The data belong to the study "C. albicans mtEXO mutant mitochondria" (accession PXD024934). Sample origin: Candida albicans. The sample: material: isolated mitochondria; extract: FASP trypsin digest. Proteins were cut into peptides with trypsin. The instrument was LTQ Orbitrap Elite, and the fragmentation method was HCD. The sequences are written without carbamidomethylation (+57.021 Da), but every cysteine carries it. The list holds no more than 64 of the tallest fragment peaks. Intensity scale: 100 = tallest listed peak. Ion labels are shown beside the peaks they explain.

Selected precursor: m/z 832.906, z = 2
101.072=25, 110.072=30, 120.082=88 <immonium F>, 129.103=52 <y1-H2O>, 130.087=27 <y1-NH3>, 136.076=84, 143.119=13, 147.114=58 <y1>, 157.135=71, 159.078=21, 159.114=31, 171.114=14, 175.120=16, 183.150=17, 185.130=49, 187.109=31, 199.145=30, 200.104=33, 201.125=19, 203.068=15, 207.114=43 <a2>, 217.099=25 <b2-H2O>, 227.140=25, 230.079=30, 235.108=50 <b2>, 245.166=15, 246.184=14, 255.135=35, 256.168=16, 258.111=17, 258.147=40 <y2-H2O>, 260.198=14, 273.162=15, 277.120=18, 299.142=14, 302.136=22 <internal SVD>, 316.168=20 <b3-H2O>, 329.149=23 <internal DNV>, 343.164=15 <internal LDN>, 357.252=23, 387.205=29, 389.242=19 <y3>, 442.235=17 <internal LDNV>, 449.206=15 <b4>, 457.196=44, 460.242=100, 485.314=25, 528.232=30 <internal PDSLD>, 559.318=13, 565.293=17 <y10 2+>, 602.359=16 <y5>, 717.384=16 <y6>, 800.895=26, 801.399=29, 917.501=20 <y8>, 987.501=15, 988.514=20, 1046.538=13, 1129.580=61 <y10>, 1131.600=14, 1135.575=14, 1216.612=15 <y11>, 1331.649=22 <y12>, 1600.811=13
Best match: FSVDSPDSLDNVLEK (prob. 0.99)
Molecular formula: C72H113N17O28; Monoisotopic mass: 1663.7941 Da; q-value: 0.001; Protein match: GTP-binding protein RHO1 (RHO1, O42825); Protein positions: 88-102; Species: Candida albicans; Observed mass: 1663.797 Da